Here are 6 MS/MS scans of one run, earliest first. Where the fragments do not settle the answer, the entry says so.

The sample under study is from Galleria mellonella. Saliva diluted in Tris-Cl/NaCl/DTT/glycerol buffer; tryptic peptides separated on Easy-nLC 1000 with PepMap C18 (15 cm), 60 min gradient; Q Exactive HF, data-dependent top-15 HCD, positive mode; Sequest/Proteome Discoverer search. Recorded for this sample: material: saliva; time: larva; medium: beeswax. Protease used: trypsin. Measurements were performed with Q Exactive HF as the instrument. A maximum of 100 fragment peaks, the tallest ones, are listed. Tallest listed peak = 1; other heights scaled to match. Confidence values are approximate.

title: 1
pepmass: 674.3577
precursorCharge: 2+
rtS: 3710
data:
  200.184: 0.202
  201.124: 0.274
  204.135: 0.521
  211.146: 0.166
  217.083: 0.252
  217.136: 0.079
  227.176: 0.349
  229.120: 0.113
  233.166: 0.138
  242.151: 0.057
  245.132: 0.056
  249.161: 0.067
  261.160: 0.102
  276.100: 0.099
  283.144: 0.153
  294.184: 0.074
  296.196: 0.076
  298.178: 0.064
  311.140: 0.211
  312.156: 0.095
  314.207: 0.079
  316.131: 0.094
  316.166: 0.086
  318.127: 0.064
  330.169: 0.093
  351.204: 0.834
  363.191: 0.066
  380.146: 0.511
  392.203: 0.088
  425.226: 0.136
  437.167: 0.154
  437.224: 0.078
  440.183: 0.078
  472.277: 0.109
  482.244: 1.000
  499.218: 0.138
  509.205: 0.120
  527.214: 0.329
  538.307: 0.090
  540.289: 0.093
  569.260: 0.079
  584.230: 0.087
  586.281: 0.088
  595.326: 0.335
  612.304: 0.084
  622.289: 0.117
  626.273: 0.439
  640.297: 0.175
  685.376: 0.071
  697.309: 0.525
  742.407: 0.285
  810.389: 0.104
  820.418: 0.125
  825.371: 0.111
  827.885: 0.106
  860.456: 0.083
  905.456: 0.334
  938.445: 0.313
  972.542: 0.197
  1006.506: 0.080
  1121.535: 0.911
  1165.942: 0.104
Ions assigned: y1+ +K[Carbamidomethyl] at 204.135 | y2+ +F at 351.204 | y3+ +M at 482.244 | y4+ +I at 595.326 | y6+ +YF at 905.456 | y8+ +SE at 1121.535 | b2+ +LI at 227.176 | b3+ +S at 314.207 | y5-NH3++ at 363.191 | b3-H2O+ at 296.196 | ISE-H2O internal at 312.156 | ISE internal at 330.169 | SEY internal at 380.146 | FIM internal at 392.203 | EYF internal at 440.183 | SEYF internal at 527.214
Best candidate: LISEYFIMFK[Carbamidomethyl], probability 55%; else LISEYFIM[Carbamidomethyl]FK, probability 15%
The peaks do not settle the modification site.

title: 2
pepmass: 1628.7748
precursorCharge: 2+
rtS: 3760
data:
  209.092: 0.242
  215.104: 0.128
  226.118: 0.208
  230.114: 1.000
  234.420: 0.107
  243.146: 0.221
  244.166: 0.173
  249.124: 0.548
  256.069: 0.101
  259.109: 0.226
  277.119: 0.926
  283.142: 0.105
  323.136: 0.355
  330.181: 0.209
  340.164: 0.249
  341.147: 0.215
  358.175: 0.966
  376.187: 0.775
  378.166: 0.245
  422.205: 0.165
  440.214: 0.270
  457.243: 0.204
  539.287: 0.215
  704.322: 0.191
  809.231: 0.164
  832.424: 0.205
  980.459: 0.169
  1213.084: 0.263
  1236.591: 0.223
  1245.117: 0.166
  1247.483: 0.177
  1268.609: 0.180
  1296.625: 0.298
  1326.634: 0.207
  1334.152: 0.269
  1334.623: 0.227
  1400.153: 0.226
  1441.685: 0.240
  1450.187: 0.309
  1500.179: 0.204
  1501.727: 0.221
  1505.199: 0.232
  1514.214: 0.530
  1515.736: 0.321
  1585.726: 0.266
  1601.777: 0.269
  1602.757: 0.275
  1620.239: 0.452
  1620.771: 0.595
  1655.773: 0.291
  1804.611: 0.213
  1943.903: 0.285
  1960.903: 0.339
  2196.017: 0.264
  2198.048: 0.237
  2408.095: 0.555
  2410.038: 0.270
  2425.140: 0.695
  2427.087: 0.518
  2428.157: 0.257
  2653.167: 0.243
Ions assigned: y2+ +PN at 230.114 | y3+ +Q at 358.175 | y13+ at 1601.777 | y16+ +PFD at 1960.903 | y20+ at 2425.140 | y20++ at 1213.084 | y22++ +NK at 1334.152 | b2+ +EF at 277.119 | b3+ +V at 376.187 | b6+ +VDN at 704.322 | b7+ +K at 832.424 | b11+ at 1296.625 | b14+ +PFD at 1655.773 | b24++ at 1450.187 | b25++ +Q at 1514.214 | y3-H2O+ at 340.164 | y3-NH3+ at 341.147 | y16-NH3+ at 1943.903 | y20-NH3+ at 2408.095 | y21-NH3++ at 1268.609 | b2-H2O+ at 259.109 | b4-H2O+ at 457.243 | b24-NH3++ at 1441.685 | b25-H2O++ at 1505.199 | a2+ at 249.124 | p-NH3++ at 1620.239 | VD internal at 215.104 | QP internal at 226.118 | NK internal at 243.146
Best candidate: EFVVDNKPFGYPFDRPVTESYYFTQPN, probability 90%
Modified residues: none
Precursor mass error: +4.9 ppm
Bond coverage: 9 of 26
Protein match: Arylphorin-like (LOC113516215, A0ABM3N0F0)

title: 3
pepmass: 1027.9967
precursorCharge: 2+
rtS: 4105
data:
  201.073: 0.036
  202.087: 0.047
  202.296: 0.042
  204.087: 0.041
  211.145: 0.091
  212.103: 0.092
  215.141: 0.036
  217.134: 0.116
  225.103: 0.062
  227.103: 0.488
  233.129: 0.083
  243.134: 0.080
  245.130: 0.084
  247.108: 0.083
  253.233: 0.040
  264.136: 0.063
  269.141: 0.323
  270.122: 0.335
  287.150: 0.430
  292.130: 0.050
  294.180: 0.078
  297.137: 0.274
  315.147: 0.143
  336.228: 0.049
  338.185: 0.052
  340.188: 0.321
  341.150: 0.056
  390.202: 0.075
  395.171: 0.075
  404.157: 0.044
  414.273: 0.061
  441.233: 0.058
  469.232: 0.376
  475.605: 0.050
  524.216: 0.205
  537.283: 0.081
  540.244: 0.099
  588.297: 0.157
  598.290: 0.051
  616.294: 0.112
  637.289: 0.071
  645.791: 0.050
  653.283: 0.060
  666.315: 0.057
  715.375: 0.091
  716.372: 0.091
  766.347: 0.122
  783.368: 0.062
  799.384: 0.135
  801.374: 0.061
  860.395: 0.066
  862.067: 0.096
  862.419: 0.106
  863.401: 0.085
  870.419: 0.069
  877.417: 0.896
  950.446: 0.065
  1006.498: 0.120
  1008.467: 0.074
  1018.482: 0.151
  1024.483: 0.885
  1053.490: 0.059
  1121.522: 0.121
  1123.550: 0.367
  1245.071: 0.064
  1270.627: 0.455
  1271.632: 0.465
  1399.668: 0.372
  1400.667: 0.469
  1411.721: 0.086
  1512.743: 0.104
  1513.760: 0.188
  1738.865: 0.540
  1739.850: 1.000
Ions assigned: y2+ +YR at 338.185 | y4+ +QA at 537.283 | y5+ +E at 666.315 | y7+ +PN at 877.417 | y8+ +F at 1024.483 | y9+ +V at 1123.550 | y10+ +F at 1270.627 | y11+ +E at 1399.668 | y12+ +L at 1512.743 | y14+ +PE at 1738.865 | b2+ +QW at 315.147 | b6+ at 783.368 | y7-NH3+ at 860.395 | b2-H2O+ at 297.137 | b3-NH3+ at 395.171 | b4-NH3+ at 524.216 | b5-NH3+ at 637.289 | b6-NH3+ at 766.347 | a2+ at 287.150 | p-NH3++ at 1018.482 | PN internal at 212.103 | EL-CO internal at 215.141 | FP-CO internal at 217.134 | PE internal at 227.103 | EL internal at 243.134 | FP internal at 245.130 | PEL internal at 340.188 | LEF internal at 390.202 | PELE internal at 469.232 | PNEQA internal at 540.244 | PELEF internal at 616.294 | y10+ isotope at 1271.632 | y11+ isotope at 1400.667
Best candidate: QWPELEFVFPNEQAYR at M+2, probability 99%
Modified residues: none
Bond coverage: 10 of 15
Protein match: Protein yellow-like isoform X1 (LOC113512533, A0A6J1WEQ1)

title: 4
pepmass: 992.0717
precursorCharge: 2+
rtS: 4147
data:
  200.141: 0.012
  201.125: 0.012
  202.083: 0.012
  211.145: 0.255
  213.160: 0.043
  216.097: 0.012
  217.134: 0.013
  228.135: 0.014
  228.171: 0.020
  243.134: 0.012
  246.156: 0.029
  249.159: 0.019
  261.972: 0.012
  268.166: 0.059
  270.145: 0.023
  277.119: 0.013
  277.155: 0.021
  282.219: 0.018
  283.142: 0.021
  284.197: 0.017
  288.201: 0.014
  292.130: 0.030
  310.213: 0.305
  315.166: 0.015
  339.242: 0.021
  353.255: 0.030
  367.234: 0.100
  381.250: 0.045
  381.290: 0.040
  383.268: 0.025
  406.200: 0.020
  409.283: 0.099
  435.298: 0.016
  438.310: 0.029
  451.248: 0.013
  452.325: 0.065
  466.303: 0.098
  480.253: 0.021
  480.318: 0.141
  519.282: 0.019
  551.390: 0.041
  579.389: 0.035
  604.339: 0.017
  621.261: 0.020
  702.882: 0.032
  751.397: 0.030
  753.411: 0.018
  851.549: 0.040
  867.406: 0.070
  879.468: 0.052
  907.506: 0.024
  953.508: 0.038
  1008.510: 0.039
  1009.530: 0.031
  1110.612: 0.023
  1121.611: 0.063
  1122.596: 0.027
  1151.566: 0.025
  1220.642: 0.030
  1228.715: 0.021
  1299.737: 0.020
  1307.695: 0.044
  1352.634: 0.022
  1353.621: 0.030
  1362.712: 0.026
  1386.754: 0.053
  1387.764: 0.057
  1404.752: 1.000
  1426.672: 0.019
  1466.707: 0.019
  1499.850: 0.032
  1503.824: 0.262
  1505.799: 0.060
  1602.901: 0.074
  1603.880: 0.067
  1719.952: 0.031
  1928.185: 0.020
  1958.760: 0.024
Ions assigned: y2+ +LR at 288.201 | y6+ at 751.397 | y7+ +Q at 879.468 | y8+ +E at 1008.510 | y9+ +L at 1121.611 | y10+ +V at 1220.642 | y11+ +S at 1307.695 | y12+ +P at 1404.752 | y12++ at 702.882 | y13+ +V at 1503.824 | y14+ +V at 1602.901 | b3+ +GIP at 268.166 | b4+ +L at 381.250 | b5+ +V at 480.318 | b6+ +V at 579.389 | y12-H2O+ at 1386.754 | a4+ at 353.255 | a5+ at 452.325 | a6+ at 551.390 | IP internal at 211.145 | LV internal at 213.160 | LE internal at 243.134 | QY internal at 292.130 | PLV internal at 310.213 | PLVV internal at 409.283 | y12-H2O+ isotope at 1387.764
Best candidate: GIPLVVPSVLEQYQTALR, probability 99%
Modified residues: none
Precursor mass error: +4.4 ppm
Bond coverage: 11 of 17

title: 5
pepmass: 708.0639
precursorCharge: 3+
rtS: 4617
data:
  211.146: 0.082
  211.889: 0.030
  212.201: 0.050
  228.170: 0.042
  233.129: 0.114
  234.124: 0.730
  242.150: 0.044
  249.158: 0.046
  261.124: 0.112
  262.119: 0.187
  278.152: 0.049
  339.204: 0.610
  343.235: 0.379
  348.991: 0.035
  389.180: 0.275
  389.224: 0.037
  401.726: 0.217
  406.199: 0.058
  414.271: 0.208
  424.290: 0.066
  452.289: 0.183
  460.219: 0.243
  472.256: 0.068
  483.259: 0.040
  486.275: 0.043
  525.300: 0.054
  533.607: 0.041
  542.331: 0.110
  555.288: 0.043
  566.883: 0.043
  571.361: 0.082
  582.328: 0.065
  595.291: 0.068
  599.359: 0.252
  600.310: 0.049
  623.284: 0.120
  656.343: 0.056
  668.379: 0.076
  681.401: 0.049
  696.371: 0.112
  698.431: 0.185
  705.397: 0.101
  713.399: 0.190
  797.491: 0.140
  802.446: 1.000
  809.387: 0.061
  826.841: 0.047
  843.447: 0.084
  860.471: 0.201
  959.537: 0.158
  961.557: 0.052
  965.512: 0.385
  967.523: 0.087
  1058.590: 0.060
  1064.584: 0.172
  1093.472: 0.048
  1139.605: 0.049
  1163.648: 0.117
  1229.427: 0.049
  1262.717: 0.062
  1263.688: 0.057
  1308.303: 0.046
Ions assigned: y3+ +PVK at 343.235 | y4+ +A at 414.271 | y5+ +Q at 542.331 | y6+ +Y at 705.397 | y7+ +P at 802.446 | y7++ at 401.726 | y8+ +Y at 965.512 | y8++ at 483.259 | y9+ +V at 1064.584 | y10+ +V at 1163.648 | y10++ at 582.328 | y11+ +V at 1262.717 | b2+ +[Carbamidomethyl]-GF at 262.119 | b4+ +PL at 472.256 | b5+ +Q at 600.310 | b6+ +L at 713.399 | b7+ +F at 860.471 | b8+ +V at 959.537 | y2-H2O+ at 228.170 | y5-NH3+ at 525.300 | b6-NH3+ at 696.371 | b7-NH3+ at 843.447 | a2+ at 234.124 | PL internal at 211.146 | YP-CO internal at 233.129 | LQ internal at 242.150 | YP internal at 261.124 | PLQ internal at 339.204 | PYQ internal at 389.180 | PLQL internal at 452.289 | PYQA internal at 460.219 | FPLQ internal at 486.275 | PLQLF internal at 599.359 | PYQAPV internal at 656.343
Best candidate: [Carbamidomethyl]-GFPLQLFVVVYPYQAPVK, probability 55%

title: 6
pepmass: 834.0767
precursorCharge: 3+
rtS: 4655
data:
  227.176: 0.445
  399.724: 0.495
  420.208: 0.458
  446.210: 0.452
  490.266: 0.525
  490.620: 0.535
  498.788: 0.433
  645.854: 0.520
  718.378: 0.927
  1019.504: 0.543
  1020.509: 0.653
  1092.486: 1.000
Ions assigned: y4+ at 420.208 | y8+ at 718.378 | y11+ +TEA at 1019.504 | b2+ +LL at 227.176 | b9+ at 1092.486 | y11+ isotope at 1020.509
Best candidate: LLYEC[Carbamidomethyl]NPMAYIITEAGGLATN[Deamidated]GK, probability 50%